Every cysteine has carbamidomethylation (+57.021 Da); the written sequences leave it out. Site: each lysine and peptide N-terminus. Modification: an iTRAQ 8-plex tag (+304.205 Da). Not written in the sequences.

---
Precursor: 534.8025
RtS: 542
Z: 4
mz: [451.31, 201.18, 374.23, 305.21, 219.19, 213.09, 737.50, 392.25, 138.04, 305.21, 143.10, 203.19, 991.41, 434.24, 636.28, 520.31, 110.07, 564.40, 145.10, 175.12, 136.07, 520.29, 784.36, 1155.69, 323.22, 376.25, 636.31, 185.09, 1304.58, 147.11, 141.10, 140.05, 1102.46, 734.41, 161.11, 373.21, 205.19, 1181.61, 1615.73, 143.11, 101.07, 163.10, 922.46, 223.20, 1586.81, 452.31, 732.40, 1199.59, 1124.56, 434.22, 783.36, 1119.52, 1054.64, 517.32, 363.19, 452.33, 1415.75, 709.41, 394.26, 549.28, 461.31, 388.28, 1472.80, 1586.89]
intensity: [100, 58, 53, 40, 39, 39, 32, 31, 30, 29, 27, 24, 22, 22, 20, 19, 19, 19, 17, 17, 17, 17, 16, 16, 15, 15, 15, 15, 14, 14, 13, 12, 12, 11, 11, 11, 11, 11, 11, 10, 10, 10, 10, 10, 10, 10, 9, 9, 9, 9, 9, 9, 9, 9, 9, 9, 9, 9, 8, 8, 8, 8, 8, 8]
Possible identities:
1. KPYGTMEGNVK, probability 95%
Modifications: only the fixed ones; Elemental formula: C74[13C]21H158N23[15N]3O26S; Theoretical neutral mass: 2135.2177 Da; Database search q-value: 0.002; Observed mass: 2135.181 Da; Stretches of unproven order: P2-G4, M6-E7
Annotation:
mz,ion
136.07,Imm-Y
305.21,intact tag
451.31,y1
737.50,b1
1054.64,b4
1155.69,b5
1415.75,b7
1472.80,b8
1586.81,b9

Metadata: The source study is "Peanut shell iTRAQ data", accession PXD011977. Organism(s): Arachis hypogaea. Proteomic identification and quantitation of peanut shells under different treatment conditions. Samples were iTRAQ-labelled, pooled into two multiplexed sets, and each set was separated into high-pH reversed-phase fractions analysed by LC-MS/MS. Sample conditions: run type: fraction series; material: shell; extract: high-pH reversed-phase peptide fraction; itraq channels: mixed treatment conditions. The peptides come from proteins digested with trypsin. The spectra were recorded on TripleTOF 5600.